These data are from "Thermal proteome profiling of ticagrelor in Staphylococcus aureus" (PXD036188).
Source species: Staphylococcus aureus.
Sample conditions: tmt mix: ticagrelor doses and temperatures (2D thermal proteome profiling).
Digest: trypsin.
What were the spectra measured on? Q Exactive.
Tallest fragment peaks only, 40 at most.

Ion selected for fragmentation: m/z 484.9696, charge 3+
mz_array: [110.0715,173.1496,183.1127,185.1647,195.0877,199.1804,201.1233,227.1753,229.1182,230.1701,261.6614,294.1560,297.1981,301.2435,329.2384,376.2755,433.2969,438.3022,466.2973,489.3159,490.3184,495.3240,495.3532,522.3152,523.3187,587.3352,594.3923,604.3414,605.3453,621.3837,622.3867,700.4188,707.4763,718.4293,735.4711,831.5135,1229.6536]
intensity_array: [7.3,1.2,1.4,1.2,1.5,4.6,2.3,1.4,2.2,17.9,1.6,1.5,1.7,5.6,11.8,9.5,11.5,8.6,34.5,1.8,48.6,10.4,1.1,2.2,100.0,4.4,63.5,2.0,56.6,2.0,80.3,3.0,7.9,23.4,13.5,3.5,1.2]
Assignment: (+229.16)-VHGVILDGGK(+229.16)
Confidence: 0.99
Modifications: a TMT 6/10/11-plex tag on the N-terminus and a TMT 6/10/11-plex tag on K10 | Calculated monoisotopic mass: 1451.8866 Da | Bonds covered: 9 of 9 | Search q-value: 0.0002 | Observed mass: 1451.887 Da | Residues the ladder does not order: none
Peak assignments:
Imm-H: 110.0715
internal HG: 195.0877
internal IL-CO: 199.1804
internal LD-CO: 201.1233
internal IL: 227.1753
internal LD: 229.1182
cleaved tag: 230.1701
internal HGV: 294.1560
a1: 301.2435
b1: 329.2384
y1: 376.2755
y2: 433.2969
a2: 438.3022
b2: 466.2973
y3: 490.3184
a3: 495.3240
b3: 523.3187
y4-H2O: 587.3352
a4: 594.3923
y4: 605.3453
b4: 622.3867
y5-H2O: 700.4188
a5: 707.4763
y5: 718.4293
b5: 735.4711
y6: 831.5135